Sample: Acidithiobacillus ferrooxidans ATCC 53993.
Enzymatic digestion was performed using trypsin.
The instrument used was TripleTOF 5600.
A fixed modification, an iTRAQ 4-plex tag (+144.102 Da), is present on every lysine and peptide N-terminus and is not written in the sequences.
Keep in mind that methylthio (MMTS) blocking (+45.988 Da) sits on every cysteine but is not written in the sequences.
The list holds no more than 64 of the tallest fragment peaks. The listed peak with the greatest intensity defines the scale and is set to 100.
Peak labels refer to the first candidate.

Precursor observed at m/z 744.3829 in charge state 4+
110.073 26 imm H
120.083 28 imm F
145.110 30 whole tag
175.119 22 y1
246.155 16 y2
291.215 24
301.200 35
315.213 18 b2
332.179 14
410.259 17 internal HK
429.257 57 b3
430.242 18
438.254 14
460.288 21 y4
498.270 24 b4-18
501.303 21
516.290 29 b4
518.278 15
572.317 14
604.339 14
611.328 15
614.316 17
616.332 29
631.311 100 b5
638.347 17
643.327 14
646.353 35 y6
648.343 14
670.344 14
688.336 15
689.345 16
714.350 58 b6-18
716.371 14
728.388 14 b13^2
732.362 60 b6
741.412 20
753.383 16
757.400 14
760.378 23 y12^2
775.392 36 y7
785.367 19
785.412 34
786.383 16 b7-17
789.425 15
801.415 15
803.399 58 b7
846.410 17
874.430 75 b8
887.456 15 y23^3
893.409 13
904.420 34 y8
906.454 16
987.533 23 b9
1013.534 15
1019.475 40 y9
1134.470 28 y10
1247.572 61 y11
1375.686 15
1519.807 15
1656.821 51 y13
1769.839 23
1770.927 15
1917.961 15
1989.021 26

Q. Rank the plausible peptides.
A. GLNSDTAALAFLHKLDDEEGETLAR 99%

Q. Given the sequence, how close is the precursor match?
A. Expected m/z 744.3895; deviation -8.8 ppm.

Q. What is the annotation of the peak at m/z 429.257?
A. m/z 429.257 is assigned as b3, that is, the first 3 residues (GLN), charge 1+.

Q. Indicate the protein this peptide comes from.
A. Uncharacterized protein (AFE_2744, B7J8H3), residues 18 to 42.

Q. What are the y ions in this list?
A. y1, y2, y4, y6, y7, y8, y9, y10, y11, y12, y13 and y23.